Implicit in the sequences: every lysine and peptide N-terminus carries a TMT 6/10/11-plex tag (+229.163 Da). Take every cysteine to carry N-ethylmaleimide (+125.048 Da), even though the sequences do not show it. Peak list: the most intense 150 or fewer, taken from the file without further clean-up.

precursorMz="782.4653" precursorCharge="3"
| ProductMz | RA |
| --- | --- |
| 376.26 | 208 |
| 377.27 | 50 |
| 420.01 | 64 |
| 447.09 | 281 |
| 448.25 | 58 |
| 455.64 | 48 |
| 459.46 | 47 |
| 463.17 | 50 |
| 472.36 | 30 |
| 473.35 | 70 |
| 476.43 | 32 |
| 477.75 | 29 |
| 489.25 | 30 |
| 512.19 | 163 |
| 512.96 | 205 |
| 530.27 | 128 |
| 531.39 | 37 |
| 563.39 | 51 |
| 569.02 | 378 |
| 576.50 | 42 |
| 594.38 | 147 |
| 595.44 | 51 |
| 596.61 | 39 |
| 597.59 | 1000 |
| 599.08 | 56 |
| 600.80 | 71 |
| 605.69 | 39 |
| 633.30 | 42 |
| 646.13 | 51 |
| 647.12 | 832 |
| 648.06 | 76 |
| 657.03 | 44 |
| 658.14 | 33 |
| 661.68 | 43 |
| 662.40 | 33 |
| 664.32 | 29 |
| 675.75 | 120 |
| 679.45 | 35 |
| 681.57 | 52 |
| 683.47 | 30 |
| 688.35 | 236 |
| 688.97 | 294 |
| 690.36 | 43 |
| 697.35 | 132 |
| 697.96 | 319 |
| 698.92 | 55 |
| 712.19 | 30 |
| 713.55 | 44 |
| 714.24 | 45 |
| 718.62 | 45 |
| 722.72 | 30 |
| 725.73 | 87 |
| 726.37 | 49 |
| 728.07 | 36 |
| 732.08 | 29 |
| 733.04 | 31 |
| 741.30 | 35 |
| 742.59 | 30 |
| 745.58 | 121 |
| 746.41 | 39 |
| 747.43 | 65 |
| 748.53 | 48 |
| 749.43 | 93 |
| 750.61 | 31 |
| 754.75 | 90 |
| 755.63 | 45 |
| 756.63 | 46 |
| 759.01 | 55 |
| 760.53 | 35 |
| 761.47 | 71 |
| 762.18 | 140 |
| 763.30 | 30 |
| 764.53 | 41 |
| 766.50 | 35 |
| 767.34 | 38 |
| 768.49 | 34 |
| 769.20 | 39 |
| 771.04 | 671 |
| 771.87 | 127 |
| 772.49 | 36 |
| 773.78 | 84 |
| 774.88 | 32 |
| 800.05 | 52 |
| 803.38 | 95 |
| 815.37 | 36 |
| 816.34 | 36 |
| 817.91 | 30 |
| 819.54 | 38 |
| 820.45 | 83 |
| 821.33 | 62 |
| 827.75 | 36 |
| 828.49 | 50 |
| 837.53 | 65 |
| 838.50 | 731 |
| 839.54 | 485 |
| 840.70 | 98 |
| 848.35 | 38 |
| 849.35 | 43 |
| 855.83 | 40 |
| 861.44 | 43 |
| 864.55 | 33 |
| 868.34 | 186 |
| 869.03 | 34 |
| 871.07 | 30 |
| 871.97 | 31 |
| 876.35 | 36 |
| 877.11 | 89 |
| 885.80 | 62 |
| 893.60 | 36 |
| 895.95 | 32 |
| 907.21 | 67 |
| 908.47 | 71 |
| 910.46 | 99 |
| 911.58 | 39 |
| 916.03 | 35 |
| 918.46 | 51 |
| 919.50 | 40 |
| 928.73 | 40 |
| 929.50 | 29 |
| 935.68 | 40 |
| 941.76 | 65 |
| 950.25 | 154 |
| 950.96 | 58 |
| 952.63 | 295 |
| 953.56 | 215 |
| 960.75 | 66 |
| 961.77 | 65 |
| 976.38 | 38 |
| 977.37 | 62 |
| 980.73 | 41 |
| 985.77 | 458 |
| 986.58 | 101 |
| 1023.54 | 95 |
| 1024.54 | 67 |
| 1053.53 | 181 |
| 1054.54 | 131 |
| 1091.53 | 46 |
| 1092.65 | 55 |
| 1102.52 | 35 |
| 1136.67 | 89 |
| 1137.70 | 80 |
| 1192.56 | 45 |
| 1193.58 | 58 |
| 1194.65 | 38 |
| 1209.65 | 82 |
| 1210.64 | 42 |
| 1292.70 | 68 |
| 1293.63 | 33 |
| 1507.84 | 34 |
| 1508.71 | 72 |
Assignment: TQAPPSVILGVTNPFFAK (firm, 99%)
PTMs: only the fixed ones
Formula: C105[13C]8H179N23[15N]2O28
Error: +7.7 ppm
Explained intensity: 48%
Bonds covered: 11 of 17
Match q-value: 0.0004
Source protein: Protein DENND6A (Dennd6a, Q8BH65)
Location: 340-357
Precursor neutral mass: 2344.374 Da
Identified fragments: 376.26 is y1+, 594.38 is y3+, 838.50 is y5+, 952.63 is y6+, 1053.53 is y7+, 1209.65 is y9+, 530.27 is b3+, 910.46 is b7+, 1023.54 is b8+, 1136.67 is b9+, 569.02 is b9++, 597.59 is b10++, 1292.70 is b11+, 647.12 is b11++, 697.35 is b12++, 1507.84 is b13+, 754.75 is b13++, 950.25 is b16++, 985.77 is b17++, 820.45 is y5-H2O+, 688.35 is b12-H2O++, 745.58 is b13-H2O++, 377.27 is y1+ 13C, 531.39 is b3+ 13C, 595.44 is y3+ 13C, 839.54 is y5+ 13C, 911.58 is b7+ 13C, 953.56 is y6+ 13C, 1024.54 is b8+ 13C, 1054.54 is y7+ 13C, 1137.70 is b9+ 13C, 1210.64 is y9+ 13C, 1293.63 is b11+ 13C

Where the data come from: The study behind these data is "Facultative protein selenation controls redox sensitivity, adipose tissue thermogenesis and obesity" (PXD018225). This one is from Mus musculus. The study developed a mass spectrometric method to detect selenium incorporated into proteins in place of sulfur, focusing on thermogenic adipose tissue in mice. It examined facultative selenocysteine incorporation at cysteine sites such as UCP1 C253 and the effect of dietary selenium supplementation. Digestion was done with trypsin. Run on LTQ Orbitrap Velos, fragmented with CID. Expect fragment mass errors of up to 0.5 m/z.